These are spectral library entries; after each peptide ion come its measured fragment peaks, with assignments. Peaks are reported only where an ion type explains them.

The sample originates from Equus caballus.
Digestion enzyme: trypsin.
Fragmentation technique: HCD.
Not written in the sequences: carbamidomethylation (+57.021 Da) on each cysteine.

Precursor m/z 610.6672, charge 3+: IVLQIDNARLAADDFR
322.187[100] (y2)
185.165[51] (a2)
809.421[34] (y14++)
213.160[28] (b2)
175.119[22] (y1)
574.796[13] (y10++)
752.874[13] (y13++)
201.124[12] (internal ID-CO)
688.848[11] (y12++)
437.216[11] (y3)
242.151[10] (internal LQ)
229.118[10] (internal ID)
744.371[9] (y13-NH3++)
632.304[7] (y11++)
858.960[6] (y15++)
305.161[6] (y2-NH3)
807.399[3] (y7)
ID confidence: 0.99

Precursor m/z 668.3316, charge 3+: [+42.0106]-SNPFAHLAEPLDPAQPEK
373.208[100] (y3)
326.171[44] (internal PLD)
1009.473[41] (b9)
183.149[38] (internal PL-CO)
297.156[33] (internal PAQ)
696.311[32] (b6)
784.385[32] (y7)
809.395[32] (b7)
880.434[25] (b8)
147.113[23] (y1)
994.520[20] (y9)
227.103[20] (internal EP)
335.182[19] (y6++)
484.241[19] (y4-NH3)
211.144[18] (internal PL)
226.083[17] (b2-H2O)
169.098[16] (internal PA)
199.109[15] (internal EP-CO)
488.215[14] (b4)
572.306[13] (y5)
566.309[13] (internal PFAHL)
453.226[12] (internal PFAH)
251.150[12] (internal HL)
637.344[11] (internal PFAHLA)
897.469[11] (y8)
497.764[11] (y9++)
451.231[10] (internal HLAE)
622.321[10] (internal PLDPAQ)
559.252[10] (b5)
412.182[10] (internal DPAQ)
185.092[10] (internal DP-CO)
322.186[10] (internal AHL)
226.119[9] (internal QP)
316.165[9] (internal PFA)
341.146[8] (b3)
483.257[8] (y4-H2O)
355.198[8] (y3-H2O)
276.155[8] (y2)
213.087[7] (internal DP)
141.102[5] (internal PA-CO)
781.396[4] (a7)
284.125[4] (internal DPA)
223.155[4] (internal HL-CO)
ID confidence: 0.99

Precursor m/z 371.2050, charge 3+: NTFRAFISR
262.151[100] (y2)
375.233[78] (y3)
175.119[67] (y1)
593.341[46] (y5)
448.759[41] (y7++)
158.092[28] (y1-NH3)
245.124[27] (y2-NH3)
522.300[24] (y4)
499.280[15] (y8++)
ID confidence: 0.99

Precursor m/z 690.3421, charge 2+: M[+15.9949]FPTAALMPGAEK
501.267[100] (y5)
267.116[73] (a2)
632.306[20] (y6)
355.161[18] (internal PGAE)
341.182[17] (internal PTAA)
1085.565[16] (y11)
454.266[14] (internal PTAAL)
147.113[13] (y1)
887.475[12] (y9)
226.118[12] (internal PGA)
252.134[10] (internal PTA-H2O)
988.514[10] (y10)
816.429[10] (y8)
270.145[10] (internal PTA)
295.111[9] (b2)
585.305[9] (internal PTAALM)
745.396[8] (y7)
483.254[8] (y5-H2O)
276.156[7] (y2)
256.166[6] (internal AAL)
244.129[4] (internal TAA)
ID confidence: 0.90

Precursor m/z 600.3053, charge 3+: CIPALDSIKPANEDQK
246.127[100] (a2)
801.375[30] (y7)
169.097[27] (internal PA)
141.102[15] (internal PA-CO)
397.209[14] (internal PALD)
258.145[13] (y2-NH3)
527.210[10] (internal PANED)
173.129[9] (internal SI-CO)
929.471[8] (y8)
282.181[7] (internal IPA)
275.172[7] (y2)
257.162[6] (y2-H2O)
484.241[6] (internal PALDS)
274.122[5] (b2)
784.353[5] (y7-NH3)
147.113[5] (y1)
316.150[4] (internal LDS)
201.124[4] (internal SI)
783.360[4] (y7-H2O)
298.140[4] (internal LDS-H2O)
633.284[4] (y5)
412.184[4] (internal PANE)
1244.613[3] (y11)
183.113[3] (internal SI-H2O)
1129.589[3] (y10)
704.320[3] (y6)
244.093[3] (internal NE)
283.141[3] (internal PAN)
390.197[3] (y3)
387.189[3] (internal ALDS)
157.134[3] (internal AL-CO)
912.448[2] (y8-NH3)
763.404[2] (y14++)
1042.551[2] (y9)
185.129[2] (internal AL)
ID confidence: 0.99